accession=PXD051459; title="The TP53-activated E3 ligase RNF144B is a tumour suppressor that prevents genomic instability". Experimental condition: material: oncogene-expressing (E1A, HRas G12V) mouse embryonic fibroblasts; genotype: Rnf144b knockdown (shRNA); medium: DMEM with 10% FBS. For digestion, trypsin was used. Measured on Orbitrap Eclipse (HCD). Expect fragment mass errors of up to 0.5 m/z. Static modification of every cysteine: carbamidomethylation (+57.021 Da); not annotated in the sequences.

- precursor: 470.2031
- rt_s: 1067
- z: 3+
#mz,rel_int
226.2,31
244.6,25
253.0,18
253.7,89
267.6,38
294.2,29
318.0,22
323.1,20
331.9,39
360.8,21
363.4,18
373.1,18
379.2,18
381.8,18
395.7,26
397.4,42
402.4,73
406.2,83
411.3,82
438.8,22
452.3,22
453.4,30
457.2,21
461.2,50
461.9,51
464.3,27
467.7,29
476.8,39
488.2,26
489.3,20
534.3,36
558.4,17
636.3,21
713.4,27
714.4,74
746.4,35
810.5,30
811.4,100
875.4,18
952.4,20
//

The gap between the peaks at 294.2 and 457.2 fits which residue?
The interval measures 163.0 and matches tyrosine (Y), residue mass 163.1.

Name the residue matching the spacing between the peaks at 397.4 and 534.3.
Here the gap is 136.9, a match for histidine (H) with its residue mass of 137.1.

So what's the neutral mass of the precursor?
1407.587 Da, calculated as (m/z − 1.00728) × 3.

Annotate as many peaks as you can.
| m/z | ion |
|---|---|
| 294.2 | y2 +FK |
| 457.2 | y3 +Y |
| 746.4 | y6 +GTM |
| 875.4 | y7 +E |
| 636.3 | y11 2+ |
| 253.0 | b2 +HD |
| 397.4 | b4 +GS |
| 534.3 | b5 +H |
| 267.6 | b5 2+ |
| 360.8 | b7 2+ +EG |
| 411.3 | b8 2+ +T |
| 952.4 | b9 +M |
| 476.8 | b9 2+ |
| 558.4 | b10 2+ +Y |
| 379.2 | b4-H2O |
| 323.1 | b6-H2O 2+ |
| 402.4 | b8-H2O 2+ |
| 467.7 | b9-H2O 2+ |
| 464.3 | parent-H2O 3+ |

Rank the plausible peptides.
1. HDGSHEGTMYFK	99%

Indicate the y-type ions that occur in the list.
y2, y3, y6, y7 and y11.

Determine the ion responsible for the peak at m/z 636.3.
m/z 636.3 represents y11 2+, namely the last 11 residues (DGSHEGTMYFK), charge 2+.